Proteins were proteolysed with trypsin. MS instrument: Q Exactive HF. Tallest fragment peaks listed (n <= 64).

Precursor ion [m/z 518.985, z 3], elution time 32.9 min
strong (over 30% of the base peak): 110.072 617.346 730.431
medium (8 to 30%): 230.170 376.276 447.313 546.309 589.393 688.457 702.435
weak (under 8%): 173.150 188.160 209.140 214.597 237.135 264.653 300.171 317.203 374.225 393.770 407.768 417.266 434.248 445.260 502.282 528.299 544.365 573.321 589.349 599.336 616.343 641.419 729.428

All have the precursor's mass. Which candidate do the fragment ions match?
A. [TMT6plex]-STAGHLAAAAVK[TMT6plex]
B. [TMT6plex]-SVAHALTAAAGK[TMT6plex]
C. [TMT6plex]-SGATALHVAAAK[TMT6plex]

[TMT6plex]-SGATALHVAAAK[TMT6plex], option C. Looking at matched b and y ions, we get 5 for A, 3 for B and 11 for C.

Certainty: near certain, 99%
Fragment ions: imm. H at 110.072, int HV-CO at 209.140, whole tag at 230.170, int HV at 237.135, b1 at 317.203, b2 at 374.225, y1 at 376.276, a3 at 417.266, b7(2+) at 434.248, b3 at 445.260, y2 at 447.313, b4-H2O at 528.299, b4 at 546.309, a5 at 589.349, y4 at 589.393, b5-H2O at 599.336, b5 at 617.346, y5 at 688.457, a6 at 702.435, b6 at 730.431